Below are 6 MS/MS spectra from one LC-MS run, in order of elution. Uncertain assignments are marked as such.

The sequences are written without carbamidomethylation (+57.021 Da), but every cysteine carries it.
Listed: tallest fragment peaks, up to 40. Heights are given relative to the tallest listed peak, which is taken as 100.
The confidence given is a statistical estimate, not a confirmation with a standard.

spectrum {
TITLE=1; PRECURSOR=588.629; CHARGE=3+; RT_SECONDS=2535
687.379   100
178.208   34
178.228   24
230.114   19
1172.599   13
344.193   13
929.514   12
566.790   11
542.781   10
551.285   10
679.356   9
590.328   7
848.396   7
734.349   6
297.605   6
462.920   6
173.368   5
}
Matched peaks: y6 = 590.328, y7 = 687.379, y7^2 = 344.193, y8 = 929.514, y10 = 1172.599, b2 = 230.114
Interpretation: TQAYQDQK(gg)PGTSGLR 90%

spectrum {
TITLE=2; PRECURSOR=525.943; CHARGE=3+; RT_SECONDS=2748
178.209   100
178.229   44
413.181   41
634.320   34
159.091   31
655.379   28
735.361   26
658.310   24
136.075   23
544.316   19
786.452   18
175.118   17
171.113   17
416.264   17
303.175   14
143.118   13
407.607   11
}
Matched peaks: y1 = 175.118, y5 = 634.320, y6 = 735.361, b5 = 655.379, imm(W) = 159.091
Interpretation: IK(gg)DIAWTEDSKR 90%

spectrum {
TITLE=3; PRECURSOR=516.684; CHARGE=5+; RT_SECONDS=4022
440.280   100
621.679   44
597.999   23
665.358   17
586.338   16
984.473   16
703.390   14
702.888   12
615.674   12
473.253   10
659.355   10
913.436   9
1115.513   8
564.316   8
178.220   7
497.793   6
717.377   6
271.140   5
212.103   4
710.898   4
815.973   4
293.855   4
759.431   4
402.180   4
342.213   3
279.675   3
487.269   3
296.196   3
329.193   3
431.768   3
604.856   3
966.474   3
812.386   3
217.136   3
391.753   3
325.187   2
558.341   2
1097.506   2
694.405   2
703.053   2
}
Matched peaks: y3 = 329.193, y7^2 = 391.753, y8^2 = 440.280, y8^3 = 293.855, y9^2 = 497.793, y11^2 = 604.856, y13^2 = 710.898, y15^3 = 564.316, y16^3 = 597.999, y17^3 = 621.679, y18^3 = 665.358, y19^3 = 703.053, b2 = 342.213, b3 = 473.253, b4 = 586.338, b5 = 717.377, y8-NH3^2 = 431.768, b2-NH3 = 325.187, a4 = 558.341, int. K(gg)MI = 487.269
Interpretation: VK(gg)MIMATNRPDTLDPALLRPGR 99%

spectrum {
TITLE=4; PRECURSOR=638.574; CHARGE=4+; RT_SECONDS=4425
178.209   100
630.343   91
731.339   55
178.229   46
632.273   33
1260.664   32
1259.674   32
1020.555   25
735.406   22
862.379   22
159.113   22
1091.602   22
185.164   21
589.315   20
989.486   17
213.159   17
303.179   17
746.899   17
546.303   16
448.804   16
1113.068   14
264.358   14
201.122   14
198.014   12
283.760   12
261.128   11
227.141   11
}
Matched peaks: y6 = 735.406, y11 = 1259.674, y11^2 = 630.343, b5 = 632.273, b6 = 731.339, b7 = 862.379
Interpretation: KDCEVVMM(ox)IGLPGAGK(gg)TTWVTK 55%

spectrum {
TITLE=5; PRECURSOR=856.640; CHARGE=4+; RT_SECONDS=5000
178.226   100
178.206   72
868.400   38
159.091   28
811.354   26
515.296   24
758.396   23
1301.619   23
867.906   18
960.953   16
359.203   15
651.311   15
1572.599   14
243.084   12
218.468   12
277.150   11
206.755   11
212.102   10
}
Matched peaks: y3 = 359.203, y5 = 515.296, y7 = 758.396, y12 = 1301.619, y12^2 = 651.311, b13^2 = 811.354, b14^2 = 867.906, b15^2 = 960.953, imm(W) = 159.091
Interpretation: K(gg)QEVPHDGPMCDLLWSDPEDTTGWGVSPR 90%

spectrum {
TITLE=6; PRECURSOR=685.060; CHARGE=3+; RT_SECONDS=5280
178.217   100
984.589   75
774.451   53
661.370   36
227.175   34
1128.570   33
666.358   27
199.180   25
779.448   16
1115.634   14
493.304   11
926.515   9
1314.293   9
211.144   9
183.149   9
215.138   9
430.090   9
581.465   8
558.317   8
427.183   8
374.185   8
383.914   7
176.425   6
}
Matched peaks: y6 = 661.370, y7 = 774.451, y9 = 984.589, y10 = 1115.634, y10^2 = 558.317, b2 = 227.175, a2 = 199.180, int. PI-CO = 183.149, int. PI = 211.144, int. K(gg)M = 374.185
Interpretation: LLLNNGAK(gg)MPILGLGTWK 90%

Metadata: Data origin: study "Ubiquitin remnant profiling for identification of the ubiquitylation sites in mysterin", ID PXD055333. The analysed material came from Homo sapiens. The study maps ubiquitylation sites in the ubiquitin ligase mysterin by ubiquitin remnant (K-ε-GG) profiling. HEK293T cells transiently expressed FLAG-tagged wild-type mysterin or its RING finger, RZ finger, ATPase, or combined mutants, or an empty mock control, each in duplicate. Conditions of this sample: strain: HEK293T; material: cells; genotype: mysterin ATPase mutant (K2426A/K2775A) overexpression; extract: K-ε-GG ubiquitin remnant peptide enrichment. The digestion used trypsin. Fragmentation was carried out by HCD, with Orbitrap Fusion Lumos as the instrument.